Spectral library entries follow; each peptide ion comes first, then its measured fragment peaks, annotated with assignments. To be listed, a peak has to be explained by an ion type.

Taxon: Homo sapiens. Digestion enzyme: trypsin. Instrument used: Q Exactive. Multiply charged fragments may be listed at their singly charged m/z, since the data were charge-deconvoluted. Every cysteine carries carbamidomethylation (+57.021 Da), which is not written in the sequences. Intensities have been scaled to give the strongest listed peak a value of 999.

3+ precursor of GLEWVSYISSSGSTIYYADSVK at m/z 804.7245
171.113 490 b2
183.112 25 internal IS-H2O
187.108 24 internal VS
187.144 32 internal TI-CO
201.124 23 internal IS
215.138 23 internal TI
223.106 180 internal SY-CO
246.182 30 y2
251.103 239 internal SY
288.134 36 internal EW-CO
298.117 49 internal EW-H2O
299.140 44 internal YY-CO
300.156 260 b3
316.130 134 internal EW
327.133 60 internal YY
332.159 121 internal VSY-H2O
333.212 169 y3
350.170 37 internal VSY
364.184 59 internal SYI
415.197 36 internal EWV
448.241 141 y4
458.239 40 a4
486.234 182 b4
502.227 36 internal EWVS
519.279 250 y5
557.311 47 a5
585.303 119 b5
672.336 34 b6
682.340 523 y6
817.388 47 b7-H2O
845.404 999 y7
958.492 326 y8
1059.537 132 y9
1146.567 42 y10
1203.592 92 y11
1290.624 62 y12
1464.694 160 y14
2412.153 230 precursor
Probability: 0.99

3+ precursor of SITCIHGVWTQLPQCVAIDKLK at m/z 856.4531
198.124 49 internal PQ-CO
201.123 81 b2
215.139 29 internal IT
226.119 128 internal PQ
230.113 56 internal TQ
244.129 21 internal DK
260.196 22 y2
302.172 16 b3
386.148 77 internal PQC
388.291 29 y3
485.219 26 internal PQCV
503.321 52 y4
527.756 17 b9++
556.259 43 internal PQCVA
569.283 16 b10-H2O++
616.399 18 y5
684.347 16 a6
687.442 72 y6
698.863 20 b12++
712.350 56 b6
769.372 41 b7
786.508 58 y7
868.436 179 b8
929.513 41 y8-NH3
946.543 91 y8
1054.515 116 b9
1074.597 22 y9
1137.555 61 b10-H2O
1155.547 25 b10
1171.651 999 y10
1265.607 121 b11-H2O
1283.606 176 b11
1396.720 65 b12
Probability: 0.99

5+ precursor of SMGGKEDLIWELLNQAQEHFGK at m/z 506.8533
186.123 75 y2-H2O
191.085 741 a2
204.134 330 y2
219.078 132 b2
228.134 126 internal LN
243.108 347 internal NQ
243.133 82 internal EL
288.135 96 internal WE-CO
316.128 323 internal WE
351.202 389 y3
408.704 109 y7++
463.728 121 y8-H2O++
466.227 88 b9++
488.264 343 y4
559.268 108 b10++
617.299 318 y5
623.793 98 b11++
705.293 152 b7
728.339 94 y6-NH3
745.364 185 y6
800.391 94 y13++
816.401 802 y7
818.371 611 b8
927.433 595 y8-NH3
931.454 999 b9
1058.502 665 y9
1171.588 276 y10
Probability: 0.99